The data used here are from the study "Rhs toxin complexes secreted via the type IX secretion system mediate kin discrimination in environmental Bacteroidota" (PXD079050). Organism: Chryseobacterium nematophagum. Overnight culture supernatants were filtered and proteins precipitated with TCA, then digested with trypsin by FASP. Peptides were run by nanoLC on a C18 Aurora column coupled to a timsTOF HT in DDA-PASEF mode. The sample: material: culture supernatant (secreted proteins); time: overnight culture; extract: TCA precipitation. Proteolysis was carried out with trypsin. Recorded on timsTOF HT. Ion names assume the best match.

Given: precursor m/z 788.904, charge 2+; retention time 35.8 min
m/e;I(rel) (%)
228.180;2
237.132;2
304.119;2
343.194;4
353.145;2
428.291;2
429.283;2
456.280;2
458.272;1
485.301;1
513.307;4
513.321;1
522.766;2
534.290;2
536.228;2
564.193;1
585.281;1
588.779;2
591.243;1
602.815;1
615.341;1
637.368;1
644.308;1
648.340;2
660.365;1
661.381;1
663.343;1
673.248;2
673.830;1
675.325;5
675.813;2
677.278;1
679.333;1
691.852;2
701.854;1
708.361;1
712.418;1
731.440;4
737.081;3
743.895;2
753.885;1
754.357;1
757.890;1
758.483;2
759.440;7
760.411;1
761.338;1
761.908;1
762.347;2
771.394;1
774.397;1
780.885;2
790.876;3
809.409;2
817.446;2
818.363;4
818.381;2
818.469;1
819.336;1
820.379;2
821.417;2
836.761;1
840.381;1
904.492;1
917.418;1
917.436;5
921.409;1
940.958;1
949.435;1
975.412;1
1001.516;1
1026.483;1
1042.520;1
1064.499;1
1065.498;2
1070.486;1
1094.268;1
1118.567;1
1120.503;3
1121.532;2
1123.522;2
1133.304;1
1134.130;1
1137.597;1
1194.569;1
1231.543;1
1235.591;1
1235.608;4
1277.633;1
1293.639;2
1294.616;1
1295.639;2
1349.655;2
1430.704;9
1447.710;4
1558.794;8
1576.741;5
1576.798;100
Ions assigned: 761.338 y6, 818.363 y7, 917.436 y8, 1064.499 y9, 1121.532 y10, 1349.655 y12, 675.325 y12 2+, 343.194 b3, 456.280 b4, 513.307 b5, 660.365 b6, 759.440 b7, 1194.569 b11, 1293.639 b12, 1430.704 b13, 588.779 b11-H2O 2+, 428.291 a4, 1576.798 parent
Shortlist:
1. KVDLGFVGSC[Carbamidomethyl]MVHK 99%
PTMs: carbamidomethylation on C10
Intensity explained: 54%
Bond coverage: 10 of 13
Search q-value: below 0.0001
Observed mass: 1575.793 Da
Order taken from the database: K1-V2, S9-M11